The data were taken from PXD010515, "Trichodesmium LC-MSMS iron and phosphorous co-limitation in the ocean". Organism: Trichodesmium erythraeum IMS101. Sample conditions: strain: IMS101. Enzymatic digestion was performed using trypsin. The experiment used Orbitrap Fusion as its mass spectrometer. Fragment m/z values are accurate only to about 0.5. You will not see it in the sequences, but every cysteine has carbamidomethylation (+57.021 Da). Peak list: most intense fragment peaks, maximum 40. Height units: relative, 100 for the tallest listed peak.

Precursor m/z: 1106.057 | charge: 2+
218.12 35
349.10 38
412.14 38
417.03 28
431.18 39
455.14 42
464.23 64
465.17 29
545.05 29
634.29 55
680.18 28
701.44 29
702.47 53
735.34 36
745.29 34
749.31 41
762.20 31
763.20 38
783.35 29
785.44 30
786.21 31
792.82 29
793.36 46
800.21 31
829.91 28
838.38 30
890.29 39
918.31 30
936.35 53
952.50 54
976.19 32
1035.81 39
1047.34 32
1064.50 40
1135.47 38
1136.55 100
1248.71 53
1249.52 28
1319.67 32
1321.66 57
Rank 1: SGGSAANSM(ox)IALAQSGGTGIFVAK
How sure: near certain, 99%
Lower-ranked matches: -
Bond coverage: 11 of 23 | Protein: PfkB (Tery_3284, Q10ZC8)
Interpreted peaks: 464.23 = y4, 634.29 = y6, 1248.71 = y13, 936.35 = y10, 1064.50 = y11, 431.18 = b6, 1135.47 = y12, 735.34 = y7, 218.12 = y2, 1319.67 = y14, 762.20 = b9-17, 545.05 = b7, 1249.52 = y13 M+1